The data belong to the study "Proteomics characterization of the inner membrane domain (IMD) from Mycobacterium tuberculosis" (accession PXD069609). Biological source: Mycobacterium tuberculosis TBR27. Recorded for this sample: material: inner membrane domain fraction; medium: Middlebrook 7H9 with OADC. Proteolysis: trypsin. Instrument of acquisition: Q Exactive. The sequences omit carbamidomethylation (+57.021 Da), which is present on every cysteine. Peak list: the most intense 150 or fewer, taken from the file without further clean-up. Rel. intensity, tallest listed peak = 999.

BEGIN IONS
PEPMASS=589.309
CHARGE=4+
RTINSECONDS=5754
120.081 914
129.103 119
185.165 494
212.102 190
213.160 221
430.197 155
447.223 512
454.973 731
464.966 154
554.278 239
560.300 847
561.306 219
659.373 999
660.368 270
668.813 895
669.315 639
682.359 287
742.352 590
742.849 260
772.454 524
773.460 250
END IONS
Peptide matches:
1. HKPTFAPNVDGGDFVIVINADK (90%)
Modified residues: none | Elemental formula: C107H164N28O32 | Intensity explained: 91% | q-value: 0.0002 | Neutral mass: 2353.207 Da
Peak assignments: imm(F) (120.081), y1-18 (129.103), internal VI-28 (185.165), internal PN (212.102), internal VI (213.160), y4-17 (430.197), y4 (447.223), b10^2 (554.278), y5 (560.300), y5 iso1 (561.306), y6 (659.373), y6 iso1 (660.368), b13^2 (668.813), b13^2 iso1 (669.315), b6 (682.359), b14^2 (742.352), b14^2 iso1 (742.849), y7 (772.454), y7 iso1 (773.460)